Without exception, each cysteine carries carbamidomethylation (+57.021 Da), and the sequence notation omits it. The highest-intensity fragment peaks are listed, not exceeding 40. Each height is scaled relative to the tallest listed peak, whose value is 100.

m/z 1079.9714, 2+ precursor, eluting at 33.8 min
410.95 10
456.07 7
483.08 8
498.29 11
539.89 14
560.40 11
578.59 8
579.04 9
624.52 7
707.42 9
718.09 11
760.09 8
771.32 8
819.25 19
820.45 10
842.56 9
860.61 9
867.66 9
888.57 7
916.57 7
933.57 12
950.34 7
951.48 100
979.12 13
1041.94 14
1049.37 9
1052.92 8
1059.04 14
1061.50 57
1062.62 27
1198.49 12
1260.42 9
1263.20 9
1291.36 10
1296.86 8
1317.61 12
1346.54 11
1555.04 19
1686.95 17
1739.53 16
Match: AAAGGEGEGAAGGEADGASAEAPASK
Match probability: 0.90
Modifications: none
Molecular formula: C85H135N27O39
Monoisotopic mass: 2157.9410 Da
Precursor error: -5.9 ppm
Bond coverage: 6 of 25
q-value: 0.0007
Organism: Prymnesium parvum
Stretches of unproven order: A1-G5, E6-A10, G13-D16, G17-E21, A22-K26
What each peak is:
410.95 10 unassigned
456.07 7 unassigned
483.08 8 unassigned
498.29 11 unassigned
539.89 14 unassigned
560.40 11 unassigned
578.59 8 unassigned
579.04 9 unassigned
624.52 7 unassigned
707.42 9 unassigned
718.09 11 unassigned
760.09 8 unassigned
771.32 8 b10
819.25 19 unassigned
820.45 10 unassigned
842.56 9 b11
860.61 9 unassigned
867.66 9 unassigned
888.57 7 y10
916.57 7 y21++
933.57 12 unassigned
950.34 7 unassigned
951.48 100 unassigned
979.12 13 unassigned
1041.94 14 unassigned
1049.37 9 unassigned
1052.92 8 unassigned
1059.04 14 unassigned
1061.50 57 unassigned
1062.62 27 unassigned
1198.49 12 unassigned
1260.42 9 y14
1263.20 9 unassigned
1291.36 10 unassigned
1296.86 8 unassigned
1317.61 12 y15
1346.54 11 unassigned
1555.04 19 unassigned
1686.95 17 b21
1739.53 16 unassigned

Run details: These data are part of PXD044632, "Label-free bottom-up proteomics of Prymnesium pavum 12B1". Sample from Prymnesium parvum. Lyophilized cells lysed in urea/SDS buffer, sonicated, reduced (DTT), alkylated (IAA), trypsin digested; nanoLC C18 (150 mm) 183-min gradient, Orbitrap Fusion positive mode, data-dependent HCD with ion-trap MS2. Proteolysis was carried out with trypsin. Fragment spectra were generated by CID and measured on Orbitrap Fusion. MS2 resolution: low (0.5 m/z tolerance).